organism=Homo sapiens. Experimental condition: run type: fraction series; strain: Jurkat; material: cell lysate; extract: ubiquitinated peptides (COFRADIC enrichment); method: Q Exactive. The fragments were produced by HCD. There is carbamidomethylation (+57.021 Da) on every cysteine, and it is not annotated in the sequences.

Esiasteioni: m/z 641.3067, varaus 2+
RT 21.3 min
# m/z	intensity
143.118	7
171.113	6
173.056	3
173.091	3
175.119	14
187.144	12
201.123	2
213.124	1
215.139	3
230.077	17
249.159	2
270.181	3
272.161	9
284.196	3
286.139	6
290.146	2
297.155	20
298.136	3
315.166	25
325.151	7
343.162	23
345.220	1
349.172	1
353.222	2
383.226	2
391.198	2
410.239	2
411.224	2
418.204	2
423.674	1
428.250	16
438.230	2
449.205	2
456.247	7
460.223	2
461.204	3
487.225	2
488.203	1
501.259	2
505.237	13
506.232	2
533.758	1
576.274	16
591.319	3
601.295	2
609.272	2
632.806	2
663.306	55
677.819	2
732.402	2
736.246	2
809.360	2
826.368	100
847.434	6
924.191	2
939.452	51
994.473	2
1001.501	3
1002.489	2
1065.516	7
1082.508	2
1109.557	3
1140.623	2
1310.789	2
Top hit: GDGLLYSASQDR
Match probability: 99%
Other contenders: none in contention
Calculated monoisotopic mass: 1280.5997 Da; Bond coverage: 10 of 11; Source protein: Notchless protein homolog 1 (NLE1, Q9NVX2); Location: 256-267; Measured neutral mass: 1280.599 Da; Residues whose order the peaks leave open: G1-D2
What each peak is: 826.368: y7 | 663.306: y6 | 939.452: y8 | 315.166: a4 | 343.162: b4 | 230.077: b3 | 428.250: a5 | 576.274: y5 | 175.119: y1 | 505.237: y4 | 456.247: b5 | 143.118: int(GL-CO) | 325.151: b4-H2O | 171.113: int(GL) | 286.139: int(DGL) | 284.196: int(GLL) | 173.056: b2 | 1109.557: y10 | 290.146: y2 | 487.225: y4-H2O | 601.295: b6-H2O | 418.204: y3 | 438.230: b5-H2O